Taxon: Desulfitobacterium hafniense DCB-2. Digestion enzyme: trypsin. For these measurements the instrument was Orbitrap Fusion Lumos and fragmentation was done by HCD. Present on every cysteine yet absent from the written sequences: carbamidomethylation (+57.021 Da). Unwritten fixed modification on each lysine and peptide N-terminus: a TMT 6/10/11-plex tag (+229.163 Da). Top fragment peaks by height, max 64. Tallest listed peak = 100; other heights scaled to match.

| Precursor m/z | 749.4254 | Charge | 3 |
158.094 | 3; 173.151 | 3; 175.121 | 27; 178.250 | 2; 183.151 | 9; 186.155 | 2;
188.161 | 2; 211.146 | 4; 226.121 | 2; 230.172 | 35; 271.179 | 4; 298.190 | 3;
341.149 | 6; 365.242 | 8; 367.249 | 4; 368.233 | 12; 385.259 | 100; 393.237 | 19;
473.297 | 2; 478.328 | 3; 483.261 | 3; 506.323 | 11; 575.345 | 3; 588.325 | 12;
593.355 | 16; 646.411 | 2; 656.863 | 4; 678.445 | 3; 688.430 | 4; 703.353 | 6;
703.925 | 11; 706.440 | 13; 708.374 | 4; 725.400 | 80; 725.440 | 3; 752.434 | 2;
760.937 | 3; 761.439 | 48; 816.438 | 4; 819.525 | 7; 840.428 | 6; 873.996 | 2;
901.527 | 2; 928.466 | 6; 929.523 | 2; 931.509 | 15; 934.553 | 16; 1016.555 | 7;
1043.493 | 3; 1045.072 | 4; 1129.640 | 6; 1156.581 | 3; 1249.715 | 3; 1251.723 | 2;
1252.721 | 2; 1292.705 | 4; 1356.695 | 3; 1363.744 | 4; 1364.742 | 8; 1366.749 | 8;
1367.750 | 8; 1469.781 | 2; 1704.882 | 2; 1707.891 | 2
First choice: YLSLIDKDDPQDPIR
Certainty: 0.99
Calculated mass: 2245.2360 Da
Intensity explained: 83%
Backbone bonds with an ion: 12 of 14
Protein: Lysine 2,3-aminomutase YodO family protein (Dhaf_1337, B8G275)
Residues: 109-123
Species: Desulfitobacterium hafniense
Observed mass: 2245.254 Da
Interpreted peaks: 175.121 [y1] | 385.259 [y3] | 725.400 [y6] | 840.428 [y7] | 656.863 [y9++] | 393.237 [b1] | 506.323 [b2] | 593.355 [b3] | 706.440 [b4] | 819.525 [b5] | 934.553 [b6] | 646.411 [b7++] | 703.925 [b8++] | 761.439 [b9++] | 873.996 [b11++] | 931.509 [b12++] | 158.094 [y1-NH3] | 271.179 [y2-NH3] | 367.249 [y3-H2O] | 368.233 [y3-NH3] | 483.261 [y4-NH3] | 708.374 [y6-NH3] | 575.345 [b3-H2O] | 688.430 [b4-H2O] | 752.434 [b9-H2O++] | 365.242 [a1] | 478.328 [a2] | 678.445 [a4] | 183.151 [internal-PI-CO] | 211.146 [internal-PI] | 226.121 [internal-PQ] | 341.149 [internal-DPQ] | 473.297 [internal-DK] | 588.325 [internal-DKD] | 703.353 [internal-DKDD] | 230.172 [cleaved tag]